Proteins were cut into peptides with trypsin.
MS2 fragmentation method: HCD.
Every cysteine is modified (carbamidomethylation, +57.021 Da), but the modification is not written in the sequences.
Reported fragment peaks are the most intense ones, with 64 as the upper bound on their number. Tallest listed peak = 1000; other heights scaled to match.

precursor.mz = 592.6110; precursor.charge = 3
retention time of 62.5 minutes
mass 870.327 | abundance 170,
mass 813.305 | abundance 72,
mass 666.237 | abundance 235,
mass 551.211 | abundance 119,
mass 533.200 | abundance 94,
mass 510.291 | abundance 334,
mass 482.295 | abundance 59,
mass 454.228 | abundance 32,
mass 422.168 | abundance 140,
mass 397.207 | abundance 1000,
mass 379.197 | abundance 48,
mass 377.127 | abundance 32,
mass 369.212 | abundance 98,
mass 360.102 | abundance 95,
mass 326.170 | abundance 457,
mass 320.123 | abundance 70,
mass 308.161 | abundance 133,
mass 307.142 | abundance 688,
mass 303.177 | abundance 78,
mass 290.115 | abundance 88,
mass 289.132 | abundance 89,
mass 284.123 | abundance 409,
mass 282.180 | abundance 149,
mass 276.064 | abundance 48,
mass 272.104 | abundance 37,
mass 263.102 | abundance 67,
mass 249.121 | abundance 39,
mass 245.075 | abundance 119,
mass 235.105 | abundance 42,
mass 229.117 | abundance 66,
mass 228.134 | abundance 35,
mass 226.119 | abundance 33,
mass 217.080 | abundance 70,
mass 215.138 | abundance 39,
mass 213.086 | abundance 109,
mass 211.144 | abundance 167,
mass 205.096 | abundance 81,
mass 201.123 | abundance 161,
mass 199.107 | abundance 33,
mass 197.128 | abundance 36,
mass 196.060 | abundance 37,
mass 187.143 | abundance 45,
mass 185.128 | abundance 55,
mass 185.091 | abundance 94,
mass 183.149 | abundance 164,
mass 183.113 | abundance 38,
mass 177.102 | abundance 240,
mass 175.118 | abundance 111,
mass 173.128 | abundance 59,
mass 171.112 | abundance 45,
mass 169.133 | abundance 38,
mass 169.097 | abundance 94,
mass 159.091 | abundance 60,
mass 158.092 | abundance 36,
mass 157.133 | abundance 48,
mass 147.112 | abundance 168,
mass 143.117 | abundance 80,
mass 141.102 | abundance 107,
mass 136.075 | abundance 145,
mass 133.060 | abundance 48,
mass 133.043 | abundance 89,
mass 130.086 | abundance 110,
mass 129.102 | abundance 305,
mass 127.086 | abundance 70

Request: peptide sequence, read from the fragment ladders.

Precursor neutral mass is 1774.811 Da (m/z 592.6110, charge state 3+).

y-ion series, C-terminus onward, starting at 19.018 (water plus a proton):
y1 147.112: +128.094 = K
y2 307.142: +160.030 = C(+57.02)
y3 422.168: +115.026 = D
y4 551.211: +129.043 = E
y5 666.237: +115.026 = D
y6 813.305: +147.068 = F
y7 870.327: +57.022 = G
Gap from the last y ion to MH+: 905.49 = a gap, left open

From the N-terminus, the b series, with one proton (1.007) as its origin:
b2 213.086: +212.079 = a gap that may be D + P (this step gives no order)
b3 326.170: +113.084 = L/I
b4 397.207: +71.037 = A
b5 510.291: +113.084 = L/I

Across the two ladders, b 510.291 to the complement of y 870.327: 396.21 = a gap, left open

These singly charged ions give only part of the sequence: [212.079]LAL[396.21]GFDEDCK. L = Leu or Ile.

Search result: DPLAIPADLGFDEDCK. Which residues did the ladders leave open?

Gap 212.079 -> DP (212.080)
Gap 396.21 -> PADL (396.201)
The whole peptide comes to 1774.808 Da, against 1774.811 measured.

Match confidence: 99%
Peak assignments: 129.10: y1-H2O+, 130.09: y1-NH3+, 133.04: imm. C(cam), 141.10: internal PA-CO, 143.12: internal LG-CO, 147.11: y1+, 157.13: internal LA-CO, 169.10: internal PA, 171.11: internal LG, 177.10: internal GF-CO, 183.15: internal PL-CO, 185.09: a2+, 185.13: internal LA, 201.12: internal DL-CO, 205.10: internal GF, 211.14: internal PL, 213.09: b2+, 217.08: internal DE-CO, 229.12: internal DL, 235.11: internal FD-CO, 245.08: internal DE, 263.10: internal FD, 276.06: internal DC, 282.18: internal PLA, 284.12: internal PAD, 289.13: y2-H2O+, 290.12: y2-NH3+, 307.14: y2+, 308.16: b3-H2O+, 320.12: internal GFD, 326.17: b3+, 360.10: internal DED, 369.21: a4+, 379.20: b4-H2O+, 397.21: b4+, 422.17: y3+, 454.23: internal PADLG, 482.30: a5+, 510.29: b5+, 533.20: y4-H2O+, 551.21: y4+, 666.24: y5+, 813.31: y6+, 870.33: y7+